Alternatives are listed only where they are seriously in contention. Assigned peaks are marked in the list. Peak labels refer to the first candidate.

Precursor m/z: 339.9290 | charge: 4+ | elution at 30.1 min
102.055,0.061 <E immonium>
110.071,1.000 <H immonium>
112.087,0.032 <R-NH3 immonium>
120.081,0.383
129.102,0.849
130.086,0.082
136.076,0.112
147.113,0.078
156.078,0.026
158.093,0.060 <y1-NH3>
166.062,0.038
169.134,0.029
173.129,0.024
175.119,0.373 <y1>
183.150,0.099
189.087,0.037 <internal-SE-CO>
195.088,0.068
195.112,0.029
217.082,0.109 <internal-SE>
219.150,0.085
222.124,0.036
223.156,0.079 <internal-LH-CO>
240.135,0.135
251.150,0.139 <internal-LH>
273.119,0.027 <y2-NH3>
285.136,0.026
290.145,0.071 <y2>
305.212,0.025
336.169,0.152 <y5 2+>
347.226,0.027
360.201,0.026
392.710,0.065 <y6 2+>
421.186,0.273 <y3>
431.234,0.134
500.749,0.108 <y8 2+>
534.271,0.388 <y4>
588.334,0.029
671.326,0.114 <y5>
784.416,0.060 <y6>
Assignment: VEKSELHLMDR (secure)
PTMs: none; Monoisotopic mass: 1355.6867 Da; Precursor mass error: +0.1 ppm; Share of listed intensity explained: 57%; Measured neutral mass: 1355.687 Da

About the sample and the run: Digestion: trypsin. These spectra were measured on Q Exactive.